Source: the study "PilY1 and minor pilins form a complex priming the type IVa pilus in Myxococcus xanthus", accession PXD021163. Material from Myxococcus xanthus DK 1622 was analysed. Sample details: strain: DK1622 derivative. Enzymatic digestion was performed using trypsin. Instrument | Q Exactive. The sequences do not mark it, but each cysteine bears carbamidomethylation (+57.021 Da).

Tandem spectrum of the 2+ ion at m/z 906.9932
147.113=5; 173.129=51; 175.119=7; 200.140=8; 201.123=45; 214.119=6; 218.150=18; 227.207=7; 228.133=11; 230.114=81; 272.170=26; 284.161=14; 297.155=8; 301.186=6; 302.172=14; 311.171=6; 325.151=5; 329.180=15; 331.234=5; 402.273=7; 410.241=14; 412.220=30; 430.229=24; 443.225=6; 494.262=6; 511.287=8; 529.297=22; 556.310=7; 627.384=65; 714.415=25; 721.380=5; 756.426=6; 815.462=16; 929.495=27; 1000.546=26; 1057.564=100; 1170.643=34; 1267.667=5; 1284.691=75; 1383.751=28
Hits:
#1 TVTQVNLGANTSPQALAK	99%
Modifications: none | Calculated monoisotopic mass: 1811.9741 Da | Matched intensity: 92% | Bonds covered: 15 of 17 | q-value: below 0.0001 | From protein: Lipoprotein (MXAN_6577, Q1CY24) | Species: Myxococcus xanthus | Precursor neutral mass: 1811.972 Da | Order taken from the database: T1-V2, P13-Q14
Annotated peaks:
147.113=5 y1; 173.129=51 a2; 175.119=7 ?; 200.140=8 y2-H2O; 201.123=45 b2; 214.119=6 internal VN; 218.150=18 y2; 227.207=7 ?; 228.133=11 internal QV; 230.114=81 internal TQ; 272.170=26 ?; 284.161=14 b3-H2O; 297.155=8 internal PQA; 301.186=6 ?; 302.172=14 b3; 311.171=6 internal VTQ-H2O; 325.151=5 ?; 329.180=15 internal VTQ; 331.234=5 y3; 402.273=7 y4; 410.241=14 internal PQAL; 412.220=30 b4-H2O; 430.229=24 b4; 443.225=6 internal TQVN; 494.262=6 ?; 511.287=8 b5-H2O; 529.297=22 b5; 556.310=7 ?; 627.384=65 y6; 714.415=25 y7; 721.380=5 ?; 756.426=6 b7; 815.462=16 y8; 929.495=27 y9; 1000.546=26 y10; 1057.564=100 y11; 1170.643=34 y12; 1267.667=5 y13-NH3; 1284.691=75 y13; 1383.751=28 y14